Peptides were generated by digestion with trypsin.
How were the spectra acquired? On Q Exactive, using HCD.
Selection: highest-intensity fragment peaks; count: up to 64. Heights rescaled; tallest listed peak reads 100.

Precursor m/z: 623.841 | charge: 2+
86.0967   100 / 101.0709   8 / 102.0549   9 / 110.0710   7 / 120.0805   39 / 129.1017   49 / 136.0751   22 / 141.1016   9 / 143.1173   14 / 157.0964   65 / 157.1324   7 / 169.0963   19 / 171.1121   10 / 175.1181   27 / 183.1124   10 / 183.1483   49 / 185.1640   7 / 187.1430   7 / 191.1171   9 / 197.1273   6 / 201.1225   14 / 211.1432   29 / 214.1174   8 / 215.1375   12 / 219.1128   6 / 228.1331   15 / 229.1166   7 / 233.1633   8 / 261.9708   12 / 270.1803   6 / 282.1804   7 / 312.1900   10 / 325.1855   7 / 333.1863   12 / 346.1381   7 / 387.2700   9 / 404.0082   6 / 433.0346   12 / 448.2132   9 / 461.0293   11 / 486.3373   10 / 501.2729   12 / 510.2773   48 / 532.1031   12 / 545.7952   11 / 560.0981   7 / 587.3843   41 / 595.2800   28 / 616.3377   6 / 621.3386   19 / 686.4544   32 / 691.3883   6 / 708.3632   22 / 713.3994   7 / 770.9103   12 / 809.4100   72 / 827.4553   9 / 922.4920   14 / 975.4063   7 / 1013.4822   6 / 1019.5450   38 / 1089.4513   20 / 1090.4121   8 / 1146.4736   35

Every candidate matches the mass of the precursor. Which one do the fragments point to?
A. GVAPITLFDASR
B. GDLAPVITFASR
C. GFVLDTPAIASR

(A)

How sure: 99%
Fragment annotation: 86.0967 -> imm(L/I) | 120.0805 -> imm(F) | 129.1017 -> a2 | 141.1016 -> internal AP-CO | 143.1173 -> internal VA-CO | 157.0964 -> b2 | 169.0963 -> internal AP | 171.1121 -> internal VA | 175.1181 -> y1 | 183.1483 -> internal PI-CO | 187.1430 -> internal IT-CO | 197.1273 -> internal IT-H2O | 211.1432 -> internal PI | 215.1375 -> internal IT | 228.1331 -> b3 | 282.1804 -> internal API | 312.1900 -> internal PIT | 325.1855 -> b4 | 333.1863 -> y3 | 448.2132 -> y4 | 501.2729 -> y9-H2O^2 | 510.2773 -> y9^2 | 545.7952 -> y10^2 | 595.2800 -> y5 | 708.3632 -> y6 | 809.4100 -> y7 | 922.4920 -> y8 | 1019.5450 -> y9